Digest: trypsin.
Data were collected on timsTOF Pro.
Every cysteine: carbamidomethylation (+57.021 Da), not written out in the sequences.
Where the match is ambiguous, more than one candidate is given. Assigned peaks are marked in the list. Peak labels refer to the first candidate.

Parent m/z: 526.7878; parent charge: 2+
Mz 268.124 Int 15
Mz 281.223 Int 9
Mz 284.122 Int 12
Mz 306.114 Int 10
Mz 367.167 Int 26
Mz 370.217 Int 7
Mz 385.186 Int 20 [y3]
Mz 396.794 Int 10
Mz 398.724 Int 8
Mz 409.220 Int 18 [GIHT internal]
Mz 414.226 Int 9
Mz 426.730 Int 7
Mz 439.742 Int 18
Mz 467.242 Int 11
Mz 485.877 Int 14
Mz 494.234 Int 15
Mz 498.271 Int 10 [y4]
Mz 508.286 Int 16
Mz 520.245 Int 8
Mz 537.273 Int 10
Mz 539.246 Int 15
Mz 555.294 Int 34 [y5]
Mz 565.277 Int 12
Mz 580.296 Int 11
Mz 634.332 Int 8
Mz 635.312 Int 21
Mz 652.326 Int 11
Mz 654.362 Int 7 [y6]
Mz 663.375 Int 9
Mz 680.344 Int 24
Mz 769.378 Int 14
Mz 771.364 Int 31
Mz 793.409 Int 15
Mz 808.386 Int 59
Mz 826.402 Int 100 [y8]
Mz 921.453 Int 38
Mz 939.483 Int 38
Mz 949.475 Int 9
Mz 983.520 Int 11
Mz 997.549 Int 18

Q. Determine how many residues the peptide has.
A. 10 residues.

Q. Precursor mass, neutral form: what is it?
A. It comes to 1051.561 Da, via (m/z − 1.00728) × 2.

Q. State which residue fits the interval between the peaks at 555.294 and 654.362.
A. The spacing of 99.068 matches valine (V), whose residue mass is 99.068.

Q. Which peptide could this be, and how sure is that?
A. LLGDVGIHTQ 0.99

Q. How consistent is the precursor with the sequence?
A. The computed m/z is 526.7904; the error is therefore -4.9 ppm.

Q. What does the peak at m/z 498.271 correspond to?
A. The peak at m/z 498.271 belongs to y4, i.e. the last 4 residues (IHTQ), charge 1+.

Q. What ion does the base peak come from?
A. That peak, m/z 826.402, is y8: the last 8 residues (GDVGIHTQ), charge 1+.

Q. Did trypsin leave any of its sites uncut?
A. The peptide contains none.